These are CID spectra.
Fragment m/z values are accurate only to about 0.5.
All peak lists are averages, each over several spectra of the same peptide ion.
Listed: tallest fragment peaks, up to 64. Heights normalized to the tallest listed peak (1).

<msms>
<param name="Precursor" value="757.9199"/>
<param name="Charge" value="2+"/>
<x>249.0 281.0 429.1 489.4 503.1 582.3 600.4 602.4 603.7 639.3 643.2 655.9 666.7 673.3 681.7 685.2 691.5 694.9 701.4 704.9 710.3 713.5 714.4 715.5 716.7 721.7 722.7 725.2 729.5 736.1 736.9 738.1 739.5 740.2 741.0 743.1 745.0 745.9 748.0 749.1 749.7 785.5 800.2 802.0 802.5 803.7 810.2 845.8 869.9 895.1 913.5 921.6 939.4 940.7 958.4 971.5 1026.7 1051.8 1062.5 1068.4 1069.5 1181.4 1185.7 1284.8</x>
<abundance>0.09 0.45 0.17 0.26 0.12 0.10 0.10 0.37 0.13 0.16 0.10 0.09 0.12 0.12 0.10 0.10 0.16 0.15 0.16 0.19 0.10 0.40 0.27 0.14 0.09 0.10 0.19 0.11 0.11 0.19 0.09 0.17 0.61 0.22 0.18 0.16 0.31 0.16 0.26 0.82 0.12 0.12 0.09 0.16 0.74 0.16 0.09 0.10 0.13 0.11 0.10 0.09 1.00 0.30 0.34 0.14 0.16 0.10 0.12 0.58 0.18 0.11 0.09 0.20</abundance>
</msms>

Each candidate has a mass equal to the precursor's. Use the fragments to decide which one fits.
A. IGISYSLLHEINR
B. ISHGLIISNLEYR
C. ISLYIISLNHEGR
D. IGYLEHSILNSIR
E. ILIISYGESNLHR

It is D, IGYLEHSILNSIR.

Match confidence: 99%
What each peak is:
y4: 489.4
y5: 602.4
y12++: 701.4
b6: 713.5
precursor-H2O++: 749.1
y7-NH3: 785.5
y7: 802.5
b8: 913.5
y8-H2O: 921.6
y8: 939.4
b9: 1026.7
y9: 1068.4
y9 isotope: 1069.5